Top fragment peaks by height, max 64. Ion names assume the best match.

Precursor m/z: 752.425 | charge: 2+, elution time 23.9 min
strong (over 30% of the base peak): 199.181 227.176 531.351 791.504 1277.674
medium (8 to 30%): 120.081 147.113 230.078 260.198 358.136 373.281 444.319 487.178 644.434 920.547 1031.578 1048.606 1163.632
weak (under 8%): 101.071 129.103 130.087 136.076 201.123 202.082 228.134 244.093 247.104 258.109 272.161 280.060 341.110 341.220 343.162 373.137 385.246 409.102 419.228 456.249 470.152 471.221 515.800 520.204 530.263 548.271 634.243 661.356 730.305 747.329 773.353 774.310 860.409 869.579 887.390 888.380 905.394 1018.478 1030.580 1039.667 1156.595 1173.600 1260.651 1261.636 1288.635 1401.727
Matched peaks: y1 (147.113), y2 (260.198), y3 (373.281), y4 (444.319), y5 (531.351), y6 (644.434), y7 (791.504), y8 (920.547), y9 (1048.606), y10 (1163.632), y11 (1277.674), b2 (227.176), b3 (341.220), b4 (456.249), b7 (860.409), y1-H2O (129.103), y1-NH3 (130.087), y9-NH3 (1031.578), y9-H2O 2+ (515.800), y11-NH3 (1260.651), a2 (199.181), int IS (201.123), int ND-CO (202.082), int IN (228.134), int ND (230.078), int DQ (244.093), int QE (258.109), int ISA (272.161), int IND (343.162), int NDQ (358.136), int DQE (373.137), int ISAI (385.246), int FISA (419.228), int INDQ (471.221), int NDQE (487.178), int DQEF (520.204), immonium Q (101.071), immonium F (120.081)
Shortlist: {"LINDQEFISAILK": 0.99}
Modified residues: none; Monoisotopic mass: 1502.8344 Da; Bond coverage: 11 of 12; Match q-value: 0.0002; Protein match: Phospholipid/glycerol acyltransferase domain-containing protein (VC_A0921, Q9KL28); Organism: Vibrio cholerae; Measured neutral mass: 1502.835 Da

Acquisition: Origin (species): Vibrio cholerae O1 biovar El Tor str. N16961. Protease used: trypsin. MS instrument: Orbitrap Fusion Lumos.